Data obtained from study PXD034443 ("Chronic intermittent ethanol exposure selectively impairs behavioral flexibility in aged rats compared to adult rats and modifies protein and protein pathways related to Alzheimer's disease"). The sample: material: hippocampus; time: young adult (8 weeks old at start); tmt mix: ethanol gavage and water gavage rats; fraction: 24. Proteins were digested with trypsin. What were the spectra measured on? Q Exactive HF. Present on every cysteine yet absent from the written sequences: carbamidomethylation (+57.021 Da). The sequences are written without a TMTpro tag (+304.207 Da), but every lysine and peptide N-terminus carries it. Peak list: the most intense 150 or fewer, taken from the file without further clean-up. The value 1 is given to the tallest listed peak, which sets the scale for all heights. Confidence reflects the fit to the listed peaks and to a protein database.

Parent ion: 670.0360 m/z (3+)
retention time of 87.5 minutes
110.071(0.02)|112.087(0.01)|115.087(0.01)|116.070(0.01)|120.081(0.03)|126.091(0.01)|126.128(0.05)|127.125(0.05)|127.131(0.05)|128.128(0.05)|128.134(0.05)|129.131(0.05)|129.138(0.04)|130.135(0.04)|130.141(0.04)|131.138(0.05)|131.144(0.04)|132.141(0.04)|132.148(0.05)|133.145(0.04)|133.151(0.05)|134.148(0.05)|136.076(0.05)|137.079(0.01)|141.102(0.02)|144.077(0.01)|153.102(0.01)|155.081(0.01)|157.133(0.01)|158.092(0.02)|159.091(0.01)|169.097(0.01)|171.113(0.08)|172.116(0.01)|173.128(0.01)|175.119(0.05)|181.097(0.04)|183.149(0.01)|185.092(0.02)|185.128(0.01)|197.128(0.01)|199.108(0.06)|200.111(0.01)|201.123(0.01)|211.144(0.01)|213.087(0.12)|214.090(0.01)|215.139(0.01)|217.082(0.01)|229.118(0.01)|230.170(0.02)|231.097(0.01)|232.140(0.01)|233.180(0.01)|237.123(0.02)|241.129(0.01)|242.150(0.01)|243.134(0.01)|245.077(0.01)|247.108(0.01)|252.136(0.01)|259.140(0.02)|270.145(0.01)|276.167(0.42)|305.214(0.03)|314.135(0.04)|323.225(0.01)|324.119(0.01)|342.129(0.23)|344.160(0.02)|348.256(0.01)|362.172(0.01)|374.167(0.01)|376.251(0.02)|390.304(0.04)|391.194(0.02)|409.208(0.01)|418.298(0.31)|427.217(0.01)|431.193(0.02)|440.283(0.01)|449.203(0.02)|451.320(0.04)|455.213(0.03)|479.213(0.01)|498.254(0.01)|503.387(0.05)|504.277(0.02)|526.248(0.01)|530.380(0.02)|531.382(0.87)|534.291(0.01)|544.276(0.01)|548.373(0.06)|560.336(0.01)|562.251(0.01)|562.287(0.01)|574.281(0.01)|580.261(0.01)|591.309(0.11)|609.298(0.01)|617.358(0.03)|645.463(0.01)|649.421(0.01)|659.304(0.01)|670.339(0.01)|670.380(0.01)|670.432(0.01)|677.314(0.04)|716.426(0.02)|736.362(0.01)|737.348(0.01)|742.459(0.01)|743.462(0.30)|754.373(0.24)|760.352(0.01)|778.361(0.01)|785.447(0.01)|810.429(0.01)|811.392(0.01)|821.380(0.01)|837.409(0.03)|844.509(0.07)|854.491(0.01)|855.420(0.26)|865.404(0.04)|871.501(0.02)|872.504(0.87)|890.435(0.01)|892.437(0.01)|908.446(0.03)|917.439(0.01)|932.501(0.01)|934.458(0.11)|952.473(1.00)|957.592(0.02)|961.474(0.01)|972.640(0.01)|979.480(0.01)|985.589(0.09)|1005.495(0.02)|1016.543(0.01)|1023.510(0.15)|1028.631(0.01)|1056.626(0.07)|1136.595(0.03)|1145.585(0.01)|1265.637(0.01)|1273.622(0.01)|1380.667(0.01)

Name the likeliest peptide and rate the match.
1. LIPDELAPTYSLDTR [99%]

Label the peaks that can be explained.
y_8 (952.473) | b_2 (531.382) | b_5 (872.504) | y_2 (276.167) | b_1 (418.298) | b_4 (743.462) | y_7 (855.420) | y_6 (754.373) | internal PDE (342.129) | y_9 (1023.510) | internal PD (213.087) | y_5 (591.309) | y_8-H2O (934.458) | b_6 (985.589) | internal PT-CO (171.113) | b_7 (1056.626) | a_5 (844.509) | internal PT (199.108) | y_1 (175.119) | tag reporter (127.131) | tag reporter (128.128) | tag reporter (127.125) | tag reporter (132.148) | tag reporter (133.151) | tag reporter (131.138) | tag reporter (126.128) | a_2 (503.387) | tag reporter (134.148) | imm. Y (136.076) | tag reporter (129.131) | tag reporter (128.134) | tag reporter (130.135) | tag reporter (133.145) | tag reporter (130.141) | tag reporter (129.138) | tag reporter (131.144) | tag reporter (132.141) | a_1 (390.304) | internal PT-H2O (181.097) | internal PTYSLD (677.314) | intact tag (305.214) | y_7-H2O (837.409) | internal IPDE (455.213) | y_10 (1136.595) | internal PTY-H2O (344.160) | y_3 (391.194) | y_4 (504.277) | internal PD-CO (185.092) | internal PTYS (449.203) | y_2-NH3 (259.140) | a_6 (957.592) | internal AP-CO (141.102) | y_1-NH3 (158.092) | y_9-H2O (1005.495) | internal PTY (362.172) | internal DE (245.077) | y_3-NH3 (374.167) | internal PDE-H2O (324.119) | internal AP (169.097) | internal PD isotope (214.090) | internal EL-CO (215.139) | y_6-NH3 (737.348) | internal DT (217.082) | internal APT-H2O (252.136) | internal APT (270.145) | internal IP-CO (183.149) | internal LA-CO (157.133) | a_7 (1028.631) | internal YSLD (479.213) | internal PDELA (526.248) | imm. R-NH3 (112.087) | internal SL (201.123) | internal IP (211.144) | y_11 (1265.637) | internal PT-CO isotope (172.116) | y_5-NH3 (574.281) | internal EL (243.134) | internal LA (185.128) | internal PT isotope (200.111) | internal SL-CO (173.128) | b_5-H2O (854.491) | y_6-H2O (736.362) | internal LD (229.118) | y_12 (1380.667) | internal PTYSL (562.287) | imm. Y isotope (137.079)

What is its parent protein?
Echinoderm microtubule-associated protein-like 2 (Eml2, Q6P6T4), residues 33 to 47.

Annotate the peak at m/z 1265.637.
What appears at m/z 1265.637 is y_11, namely the last 11 residues (ELAPTYSLDTR), charge 1+.